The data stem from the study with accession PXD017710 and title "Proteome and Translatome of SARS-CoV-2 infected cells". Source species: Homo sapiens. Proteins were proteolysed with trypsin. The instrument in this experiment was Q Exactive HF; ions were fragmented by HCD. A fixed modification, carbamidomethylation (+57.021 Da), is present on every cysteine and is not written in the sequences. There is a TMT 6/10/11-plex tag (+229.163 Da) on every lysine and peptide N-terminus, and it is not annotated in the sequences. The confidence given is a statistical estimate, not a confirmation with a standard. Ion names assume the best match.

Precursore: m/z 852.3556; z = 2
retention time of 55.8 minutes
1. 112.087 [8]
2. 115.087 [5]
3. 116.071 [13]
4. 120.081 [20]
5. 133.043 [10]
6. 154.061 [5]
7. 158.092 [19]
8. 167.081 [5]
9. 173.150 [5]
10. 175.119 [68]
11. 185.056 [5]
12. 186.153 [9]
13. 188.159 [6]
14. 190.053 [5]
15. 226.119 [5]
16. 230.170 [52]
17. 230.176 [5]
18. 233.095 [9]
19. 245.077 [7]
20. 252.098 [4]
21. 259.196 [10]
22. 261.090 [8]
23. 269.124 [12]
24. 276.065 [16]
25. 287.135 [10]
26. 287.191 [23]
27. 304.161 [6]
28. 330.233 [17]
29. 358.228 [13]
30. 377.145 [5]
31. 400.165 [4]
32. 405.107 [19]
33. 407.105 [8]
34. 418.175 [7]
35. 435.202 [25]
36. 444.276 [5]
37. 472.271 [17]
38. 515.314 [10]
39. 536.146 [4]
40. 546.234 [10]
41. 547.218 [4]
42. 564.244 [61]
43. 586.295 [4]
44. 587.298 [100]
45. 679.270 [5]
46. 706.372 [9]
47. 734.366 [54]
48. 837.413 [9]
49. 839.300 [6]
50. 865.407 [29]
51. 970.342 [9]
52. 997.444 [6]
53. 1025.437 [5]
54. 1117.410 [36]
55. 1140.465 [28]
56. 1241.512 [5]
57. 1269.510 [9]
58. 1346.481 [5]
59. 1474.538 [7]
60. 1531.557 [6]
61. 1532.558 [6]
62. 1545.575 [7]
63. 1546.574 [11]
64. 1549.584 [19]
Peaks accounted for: 175.119 = y1; 304.161 = y2; 435.202 = y3; 564.244 = y4; 679.270 = y5; 839.300 = y6; 970.342 = y7; 1117.410 = y8; 1346.481 = y10; 287.191 = b1; 358.228 = b2; 472.271 = b3; 587.298 = b4; 734.366 = b5; 865.407 = b6; 1025.437 = b7; 1140.465 = b8; 1269.510 = b9; 158.092 = y1-NH3; 287.135 = y2-NH3; 418.175 = y3-NH3; 546.234 = y4-H2O; 547.218 = y4-NH3; 259.196 = a1; 330.233 = a2; 444.276 = a3; 706.372 = a5; 837.413 = a6; 997.444 = a7; 1241.512 = a9; 233.095 = int. EM-CO; 245.077 = int. DE; 261.090 = int. EM; 276.065 = int. CD; 377.145 = int. NDF; 405.107 = int. CDE; 407.105 = int. MCD; 536.146 = int. MCDE; 112.087 = immonium R-NH3; 120.081 = immonium F; 133.043 = immonium C(cam); 230.170 = whole tag
Sequence: GANDFMCDEMER
Posterior probability: 99%
Mods: only the fixed ones | Elemental formula: C65[13C]4H107N18[15N]O25S3 | Calculated monoisotopic mass: 1702.6952 Da | Backbone bonds with an ion: 11 of 11 | Protein: T-complex protein 1 subunit alpha (TCP1, P17987) | Order not shown by the fragments: none